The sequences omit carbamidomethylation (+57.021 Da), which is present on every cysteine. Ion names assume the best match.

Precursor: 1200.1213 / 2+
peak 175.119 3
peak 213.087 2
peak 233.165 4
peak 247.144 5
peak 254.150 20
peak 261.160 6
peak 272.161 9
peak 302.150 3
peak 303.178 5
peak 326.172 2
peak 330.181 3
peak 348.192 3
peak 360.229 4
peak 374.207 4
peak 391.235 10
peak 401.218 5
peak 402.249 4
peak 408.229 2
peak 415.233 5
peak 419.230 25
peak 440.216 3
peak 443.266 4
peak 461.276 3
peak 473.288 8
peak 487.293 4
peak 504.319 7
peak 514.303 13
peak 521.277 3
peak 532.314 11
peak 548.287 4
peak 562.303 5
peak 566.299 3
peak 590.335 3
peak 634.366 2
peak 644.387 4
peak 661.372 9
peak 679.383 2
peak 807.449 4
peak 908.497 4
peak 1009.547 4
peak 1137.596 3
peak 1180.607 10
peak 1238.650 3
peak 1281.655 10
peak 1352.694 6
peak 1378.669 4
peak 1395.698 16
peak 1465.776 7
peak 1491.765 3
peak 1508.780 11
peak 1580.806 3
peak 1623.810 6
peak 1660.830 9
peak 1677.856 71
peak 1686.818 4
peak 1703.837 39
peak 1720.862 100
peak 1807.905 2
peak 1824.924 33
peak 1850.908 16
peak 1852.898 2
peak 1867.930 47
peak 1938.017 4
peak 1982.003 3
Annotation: 175.119 = y1 +R | 303.178 = y2 +Q | 402.249 = y3 +V | 473.288 = y4 +A | 644.387 = y5 +K[Carbamyl] | 807.449 = y6 +Y | 908.497 = y7 +T | 1009.547 = y8 +T | 1180.607 = y10 +GN | 1281.655 = y11 +T | 1395.698 = y12 +N | 1508.780 = y13 +L | 1623.810 = y14 +D | 1720.862 = y15 +P | 1867.930 = y16 +F | 272.161 = b3 +ATV | 419.230 = b4 +F | 532.314 = b5 +I | 679.383 = b6 +F | 1378.669 = y12-NH3 | 1703.837 = y15-NH3 | 1850.908 = y16-NH3 | 254.150 = b3-H2O | 401.218 = b4-H2O | 514.303 = b5-H2O | 661.372 = b6-H2O | 391.235 = a4 | 504.319 = a5 | 213.087 = PD internal | 233.165 = FI-CO internal | 247.144 = VF internal | 261.160 = FI internal | 326.172 = PDL internal | 330.181 = TVF-H2O internal | 348.192 = TVF internal | 360.229 = VFI internal | 408.229 = FIF internal | 440.216 = PDLN internal | 461.276 = TVFI internal
Proposed sequence: ATVFIFPDLNTGNTTYK[Carbamyl]AVQR (confidence 0.90)
Monoisotopic mass: 2398.2281 Da; Intensity explained: 69%; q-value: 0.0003; Neutral mass: 2398.228 Da; Order taken from the database: A1-V3, G12-N13

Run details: Derived from Enterobacter cloacae. Enzyme used for proteolysis: trypsin. Analysis was carried out on Q Exactive Plus. Where isotope peaks gave a fragment's charge, it was converted to its singly charged m/z.